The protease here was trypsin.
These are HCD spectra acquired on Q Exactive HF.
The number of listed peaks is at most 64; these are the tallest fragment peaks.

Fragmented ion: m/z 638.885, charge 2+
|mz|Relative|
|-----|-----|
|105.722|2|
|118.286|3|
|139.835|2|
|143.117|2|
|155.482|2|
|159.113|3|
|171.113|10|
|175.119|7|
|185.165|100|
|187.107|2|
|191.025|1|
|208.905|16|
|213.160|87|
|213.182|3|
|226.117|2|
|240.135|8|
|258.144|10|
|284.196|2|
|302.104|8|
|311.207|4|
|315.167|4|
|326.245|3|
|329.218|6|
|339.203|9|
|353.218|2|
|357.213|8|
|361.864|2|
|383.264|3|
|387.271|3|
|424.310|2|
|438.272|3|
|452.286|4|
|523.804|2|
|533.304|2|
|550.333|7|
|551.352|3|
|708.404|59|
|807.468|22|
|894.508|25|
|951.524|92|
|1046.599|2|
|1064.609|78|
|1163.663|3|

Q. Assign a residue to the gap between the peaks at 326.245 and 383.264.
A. They sit 57.019 apart, and that matches glycine (G) (residue mass 57.021).

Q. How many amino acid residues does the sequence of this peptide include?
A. Number of residues: 12.

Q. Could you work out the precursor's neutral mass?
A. 1275.755 Da = 2 × (m/z − 1.00728).

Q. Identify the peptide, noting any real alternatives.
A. LVIGSVASYVIR 99%

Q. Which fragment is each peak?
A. 143.12: internal IG-CO; 159.11: internal SV-CO; 171.11: internal IG; 175.12: y1; 185.17: a2; 187.11: internal SV; 213.16: b2; 240.14: internal IGS-H2O; 258.14: internal IGS; 315.17: internal GSVA; 326.25: b3; 357.21: internal VIGS; 383.26: b4; 387.27: y3; 452.29: b5-H2O; 523.80: y10-H2O 2+; 533.30: y4-NH3; 550.33: y4; 551.35: b6-H2O; 708.40: y6; 807.47: y7; 894.51: y8; 951.52: y9; 1046.60: y10-H2O; 1064.61: y10; 1163.66: y11